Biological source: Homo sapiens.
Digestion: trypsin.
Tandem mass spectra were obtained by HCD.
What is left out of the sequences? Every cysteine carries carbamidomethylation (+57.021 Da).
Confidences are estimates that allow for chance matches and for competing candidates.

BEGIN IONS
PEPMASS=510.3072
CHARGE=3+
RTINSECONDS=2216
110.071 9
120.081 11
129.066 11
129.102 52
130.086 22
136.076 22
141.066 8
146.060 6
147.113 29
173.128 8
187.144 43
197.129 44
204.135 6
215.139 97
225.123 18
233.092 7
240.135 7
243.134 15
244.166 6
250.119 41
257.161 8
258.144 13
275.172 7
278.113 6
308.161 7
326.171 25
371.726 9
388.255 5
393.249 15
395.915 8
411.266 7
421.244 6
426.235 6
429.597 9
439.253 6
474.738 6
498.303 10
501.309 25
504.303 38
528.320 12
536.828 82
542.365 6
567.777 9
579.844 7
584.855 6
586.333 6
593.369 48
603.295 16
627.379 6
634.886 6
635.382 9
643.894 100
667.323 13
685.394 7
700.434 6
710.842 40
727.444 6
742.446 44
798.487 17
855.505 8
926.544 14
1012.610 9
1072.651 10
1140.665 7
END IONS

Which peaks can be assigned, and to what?
129.102 y1-18
130.086 y1-17
147.113 y1
215.139 a2
225.123 b2-18
243.134 b2
257.161 y2-18
258.144 y2-17
275.172 y2
326.171 b3-18
388.255 y3
395.915 y10(3+)
429.597 y11(3+)
439.253 b4-18
501.309 y8(2+)
504.303 precursor-18(3+)
528.320 y9-17(2+)
536.828 y9(2+)
584.855 y10-17(2+)
593.369 y10(2+)
634.886 y11-18(2+)
635.382 y11-17(2+)
643.894 y11(2+)
700.434 y12(2+)
1072.651 y9

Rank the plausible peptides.
ELTLASKRELLQK (confidence 0.99)